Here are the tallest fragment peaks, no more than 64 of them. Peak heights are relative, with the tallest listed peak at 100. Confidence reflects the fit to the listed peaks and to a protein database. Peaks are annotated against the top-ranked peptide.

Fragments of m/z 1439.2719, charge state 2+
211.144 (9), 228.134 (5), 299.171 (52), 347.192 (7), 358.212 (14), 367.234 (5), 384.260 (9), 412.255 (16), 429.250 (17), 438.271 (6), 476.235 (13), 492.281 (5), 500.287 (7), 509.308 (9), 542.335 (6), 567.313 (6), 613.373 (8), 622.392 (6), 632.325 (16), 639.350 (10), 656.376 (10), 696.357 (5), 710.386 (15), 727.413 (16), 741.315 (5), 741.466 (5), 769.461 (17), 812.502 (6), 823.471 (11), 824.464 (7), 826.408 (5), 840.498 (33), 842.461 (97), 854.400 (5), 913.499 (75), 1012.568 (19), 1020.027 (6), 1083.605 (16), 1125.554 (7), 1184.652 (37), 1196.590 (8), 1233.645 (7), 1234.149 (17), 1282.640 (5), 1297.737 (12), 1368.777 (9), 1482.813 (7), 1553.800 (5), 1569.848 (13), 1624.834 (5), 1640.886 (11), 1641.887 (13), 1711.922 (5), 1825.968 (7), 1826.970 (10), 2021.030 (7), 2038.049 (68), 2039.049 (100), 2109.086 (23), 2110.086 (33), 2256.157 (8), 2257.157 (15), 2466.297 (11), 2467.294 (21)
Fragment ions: {"y21 M+1": 2039.049, "y8": 842.461, "y9": 913.499, "y21": 2038.049, "b3": 299.171, "y12": 1184.652, "b8": 840.498, "y22 M+1": 2110.086, "y22": 2109.086, "y25 M+1": 2467.294, "y10": 1012.568, "y25 2+ M+1": 1234.149, "b7": 769.461, "internal PLFA": 429.250, "y11": 1083.605, "y6": 632.325, "b4": 412.255, "y23 M+1": 2257.157, "internal PLF": 358.212, "y4": 476.235, "y16": 1569.848, "y17 M+1": 1641.887, "y13": 1297.737, "y17": 1640.886, "y25": 2466.297, "b8-NH3": 823.471, "y19 M+1": 1826.970, "a4": 384.260, "y14": 1368.777, "b5": 509.308, "internal LP": 211.144, "y23": 2256.157, "y25 2+": 1233.645, "y21-NH3": 2021.030, "y15": 1482.813, "y19": 1825.968, "y3": 347.192, "a8": 812.502, "b6": 622.392, "internal PLGVEA": 567.313, "internal LNLP": 438.271, "y18": 1711.922, "a7": 741.466, "internal PLGV": 367.234, "b5-NH3": 492.281, "internal LN": 228.134}
Likeliest peptide: ALNLPLFAPDNAASNAITAVAPLGVEAEK (0.99)
Chemical formula: C129H209N33O41
Monoisotopic mass: 2876.5284 Da
Mass error: +0.3 ppm
Backbone bonds with an ion: 21 of 28
From protein: Soluble hydrogenase 42 kD subunit (sll1559, P74281)
Neutral mass: 2876.529 Da
Stretches of unproven order: A1-N3, P9-D10, P22-L23, G24-V25, A27-K29

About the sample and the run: The specimen is from Synechocystis sp. PCC 6803 substr. GT-I. The sample: strain: PCC 6803 substrain GT-I; material: cells; medium: BG-11; setting: turbidostat photobioreactor, artificial day-night light regime, 7% CO2. The digest was prepared with trypsin. The instrument in this experiment was Q Exactive HF; ions were fragmented by HCD.